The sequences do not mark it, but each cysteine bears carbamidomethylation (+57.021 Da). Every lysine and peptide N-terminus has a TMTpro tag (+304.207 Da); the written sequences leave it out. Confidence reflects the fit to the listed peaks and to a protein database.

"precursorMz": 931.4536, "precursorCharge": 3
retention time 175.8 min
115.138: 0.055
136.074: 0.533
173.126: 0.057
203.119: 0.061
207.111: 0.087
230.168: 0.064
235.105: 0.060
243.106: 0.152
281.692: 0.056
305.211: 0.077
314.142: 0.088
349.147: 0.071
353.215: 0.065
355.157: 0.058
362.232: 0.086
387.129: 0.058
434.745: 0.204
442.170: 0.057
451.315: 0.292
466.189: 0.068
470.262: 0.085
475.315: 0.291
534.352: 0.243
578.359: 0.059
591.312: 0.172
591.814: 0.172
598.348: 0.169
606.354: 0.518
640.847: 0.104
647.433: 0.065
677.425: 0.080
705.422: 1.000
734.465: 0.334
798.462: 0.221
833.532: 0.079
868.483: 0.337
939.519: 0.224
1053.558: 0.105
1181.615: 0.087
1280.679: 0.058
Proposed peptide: GLMVYANQVAS[Phospho]DMMVSLM[Oxidation]K
Probability: 0.95
PTMs: phosphorylation on S11 and oxidation on M18 | Theoretical neutral mass: 2791.3679 Da | Mass error: -10.4 ppm | Intensity explained: 80% | Backbone bonds with an ion: 12 of 18 | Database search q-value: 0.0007 | Species: Homo sapiens | Neutral mass: 2791.339 Da | Order not fixed by the main ion series: A10-V15, S16-L17
Fragment assignments:
  451.315 y1
  598.348 y2
  798.462 y4
  362.232 b1
  475.315 b2
  606.354 b3
  705.422 b4
  868.483 b5
  939.519 b6
  1053.558 b7
  1181.615 b8
  1280.679 b9
  534.352 y2-64
  647.433 y3-64
  734.465 y4-64
  833.532 y5-64
  578.359 a3
  677.425 a4
  207.111 int. YA-28
  235.105 int. YA
  243.106 int. NQ
  314.142 int. ANQ
  349.147 int. YAN
  136.074 imm Y
  305.211 tag ion

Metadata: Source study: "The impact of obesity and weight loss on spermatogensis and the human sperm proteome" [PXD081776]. Sample source (organism): Homo sapiens. Sonication, trypsin digestion (S-trap), TMTpro labelling with global internal standard, Fe(III)-NTA phosphopeptide enrichment, high-pH fractionation, nanoLC (180 min gradient) on Q Exactive HF-X. Digestion enzyme: trypsin. For these spectra the fragmentation method was HCD.